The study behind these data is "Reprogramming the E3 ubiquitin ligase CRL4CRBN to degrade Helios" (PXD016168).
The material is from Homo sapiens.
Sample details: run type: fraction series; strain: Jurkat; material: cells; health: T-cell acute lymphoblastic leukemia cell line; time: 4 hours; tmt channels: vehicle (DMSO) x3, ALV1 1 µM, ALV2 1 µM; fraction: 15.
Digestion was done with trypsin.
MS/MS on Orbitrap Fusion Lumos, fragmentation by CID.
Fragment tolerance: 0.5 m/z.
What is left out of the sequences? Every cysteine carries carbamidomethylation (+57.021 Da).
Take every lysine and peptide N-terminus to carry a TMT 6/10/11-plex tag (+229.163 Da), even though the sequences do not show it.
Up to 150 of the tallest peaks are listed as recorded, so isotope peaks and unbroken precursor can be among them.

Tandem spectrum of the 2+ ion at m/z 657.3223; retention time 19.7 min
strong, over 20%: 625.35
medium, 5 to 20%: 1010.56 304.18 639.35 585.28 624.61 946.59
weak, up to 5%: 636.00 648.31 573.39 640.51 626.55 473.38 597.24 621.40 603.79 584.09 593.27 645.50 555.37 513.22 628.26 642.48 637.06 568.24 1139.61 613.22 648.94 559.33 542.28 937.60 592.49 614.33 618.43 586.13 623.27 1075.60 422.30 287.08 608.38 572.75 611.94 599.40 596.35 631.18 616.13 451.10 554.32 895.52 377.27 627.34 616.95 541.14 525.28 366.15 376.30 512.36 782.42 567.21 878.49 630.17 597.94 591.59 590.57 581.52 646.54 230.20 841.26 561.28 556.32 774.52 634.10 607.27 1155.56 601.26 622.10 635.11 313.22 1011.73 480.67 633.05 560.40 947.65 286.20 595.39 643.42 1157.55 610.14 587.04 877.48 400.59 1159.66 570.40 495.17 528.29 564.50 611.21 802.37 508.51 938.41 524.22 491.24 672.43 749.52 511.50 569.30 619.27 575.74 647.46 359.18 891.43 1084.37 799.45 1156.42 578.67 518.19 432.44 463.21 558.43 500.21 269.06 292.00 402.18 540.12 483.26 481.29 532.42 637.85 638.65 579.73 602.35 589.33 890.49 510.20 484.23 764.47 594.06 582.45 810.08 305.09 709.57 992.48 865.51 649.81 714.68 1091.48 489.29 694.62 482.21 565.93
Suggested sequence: M[+15.9949]YGGQIDER (prob. 98%)
PTMs: oxidation on M1
Monoisotopic mass: 1312.6284 Da
Intensity explained: 14%
Backbone bonds with an ion: 2 of 8
Organism: Homo sapiens
Stretches of unproven order: M1-G3, G4-D7, E8-R9
Peaks accounted for:
304.18 y2
597.24 b3
1010.56 b7
648.31 p-H2O++
1011.73 b7 isotope